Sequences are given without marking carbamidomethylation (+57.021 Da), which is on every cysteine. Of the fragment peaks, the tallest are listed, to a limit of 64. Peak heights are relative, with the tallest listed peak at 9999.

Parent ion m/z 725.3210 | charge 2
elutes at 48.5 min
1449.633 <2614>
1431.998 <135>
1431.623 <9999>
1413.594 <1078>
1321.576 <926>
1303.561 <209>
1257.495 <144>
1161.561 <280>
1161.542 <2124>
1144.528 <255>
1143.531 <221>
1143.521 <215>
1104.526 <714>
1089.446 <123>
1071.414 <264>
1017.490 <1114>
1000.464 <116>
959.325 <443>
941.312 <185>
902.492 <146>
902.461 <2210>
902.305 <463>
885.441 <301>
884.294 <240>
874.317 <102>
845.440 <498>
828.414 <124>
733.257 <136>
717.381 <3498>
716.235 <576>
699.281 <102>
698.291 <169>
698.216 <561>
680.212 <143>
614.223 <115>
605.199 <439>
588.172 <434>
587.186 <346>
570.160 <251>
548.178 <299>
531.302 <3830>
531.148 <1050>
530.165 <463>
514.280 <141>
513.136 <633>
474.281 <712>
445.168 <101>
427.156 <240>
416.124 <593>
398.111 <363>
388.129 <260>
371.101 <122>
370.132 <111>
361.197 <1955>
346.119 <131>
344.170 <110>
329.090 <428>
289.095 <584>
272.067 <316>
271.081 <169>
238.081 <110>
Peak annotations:
m/z 361.197: y2 +WR
m/z 474.281: y3 +L
m/z 531.302: y4 +G
m/z 717.381: y5 +W
m/z 845.440: y6 +Q
m/z 902.461: y7 +G
m/z 1017.490: y8 +D
m/z 1104.526: y9 +S
m/z 1161.542: y10 +G
m/z 1321.576: y11 +C
m/z 289.095: b2 +QC
m/z 346.119: b3 +G
m/z 548.178: b5 +SD
m/z 605.199: b6 +G
m/z 733.257: b7 +Q
m/z 1089.446: b10 +WGL
m/z 344.170: y2-NH3
m/z 514.280: y4-NH3
m/z 828.414: y6-NH3
m/z 885.441: y7-NH3
m/z 1000.464: y8-NH3
m/z 1143.531: y10-H2O
m/z 1144.528: y10-NH3
m/z 1303.561: y11-H2O
m/z 271.081: b2-H2O
m/z 272.067: b2-NH3
m/z 329.090: b3-NH3
m/z 416.124: b4-NH3
m/z 530.165: b5-H2O
m/z 531.148: b5-NH3
m/z 587.186: b6-H2O
m/z 588.172: b6-NH3
m/z 716.235: b7-NH3
m/z 902.305: b8-NH3
m/z 959.325: b9-NH3
m/z 1257.495: b11-H2O
m/z 1449.633: precursor
Putative peptide: QCGSDGQWGLWR
P(correct): 0.99
Next best: nothing close
Modifications: only the fixed ones
Precursor mass error: +1.3 ppm
Bond coverage: 10 of 11
Precursor neutral mass: 1448.627 Da
Residues the ladder does not order: W11-R12

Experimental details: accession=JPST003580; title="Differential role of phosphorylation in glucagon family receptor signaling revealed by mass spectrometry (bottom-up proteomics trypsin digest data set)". The biological source of the sample is Homo sapiens. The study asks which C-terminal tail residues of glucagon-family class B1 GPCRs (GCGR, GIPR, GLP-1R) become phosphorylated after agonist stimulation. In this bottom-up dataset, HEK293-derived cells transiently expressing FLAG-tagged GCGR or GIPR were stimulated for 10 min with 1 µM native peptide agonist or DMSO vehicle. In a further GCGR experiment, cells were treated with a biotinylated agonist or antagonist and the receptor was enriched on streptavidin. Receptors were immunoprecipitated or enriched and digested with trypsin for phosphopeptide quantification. Recorded for this sample: strain: FreeStyle 293-F; material: cells; treatment: vehicle (DMSO); time: 10 min. The digesting enzyme was trypsin.